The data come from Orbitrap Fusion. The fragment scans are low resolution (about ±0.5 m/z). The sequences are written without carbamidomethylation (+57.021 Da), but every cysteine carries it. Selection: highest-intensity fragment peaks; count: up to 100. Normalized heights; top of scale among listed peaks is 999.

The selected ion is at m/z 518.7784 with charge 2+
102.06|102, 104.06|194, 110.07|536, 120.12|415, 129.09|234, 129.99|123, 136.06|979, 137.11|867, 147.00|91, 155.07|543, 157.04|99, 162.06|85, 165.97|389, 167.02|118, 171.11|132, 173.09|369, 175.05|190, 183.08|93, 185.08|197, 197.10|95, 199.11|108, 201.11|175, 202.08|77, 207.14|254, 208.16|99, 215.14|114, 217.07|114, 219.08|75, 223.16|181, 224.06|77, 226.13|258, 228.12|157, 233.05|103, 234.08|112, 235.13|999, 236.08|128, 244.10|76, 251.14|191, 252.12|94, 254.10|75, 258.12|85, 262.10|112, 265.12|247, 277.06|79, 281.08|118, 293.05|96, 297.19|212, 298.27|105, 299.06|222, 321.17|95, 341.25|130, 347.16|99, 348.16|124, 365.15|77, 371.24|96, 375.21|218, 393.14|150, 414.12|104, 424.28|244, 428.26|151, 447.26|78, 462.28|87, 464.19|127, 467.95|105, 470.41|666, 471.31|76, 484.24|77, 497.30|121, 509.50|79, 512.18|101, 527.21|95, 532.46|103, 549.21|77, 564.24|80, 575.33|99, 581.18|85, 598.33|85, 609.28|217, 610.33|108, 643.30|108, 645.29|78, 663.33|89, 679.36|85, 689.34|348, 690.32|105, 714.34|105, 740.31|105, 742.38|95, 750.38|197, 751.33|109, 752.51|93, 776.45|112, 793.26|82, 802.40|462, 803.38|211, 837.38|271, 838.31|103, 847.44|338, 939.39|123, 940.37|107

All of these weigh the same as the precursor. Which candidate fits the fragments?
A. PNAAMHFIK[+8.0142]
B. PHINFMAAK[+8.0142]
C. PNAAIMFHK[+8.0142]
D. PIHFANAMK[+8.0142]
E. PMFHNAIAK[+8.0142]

Candidate B: PHINFMAAK[+8.0142].

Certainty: confident, 99%
Assignments: 155.07 (y1); 226.13 (y2); 297.19 (y3); 428.26 (y4); 575.33 (y5); 689.34 (y6); 802.40 (y7); 939.39 (y8); 470.41 (y8^2); 235.13 (b2); 348.16 (b3); 462.28 (b4); 609.28 (b5); 740.31 (b6); 217.07 (b2-18); 207.14 (a2); 104.06 (imm M); 110.07 (imm H); 120.12 (imm F); 610.33 (b5 iso1); 690.32 (y6 iso1); 803.38 (y7 iso1)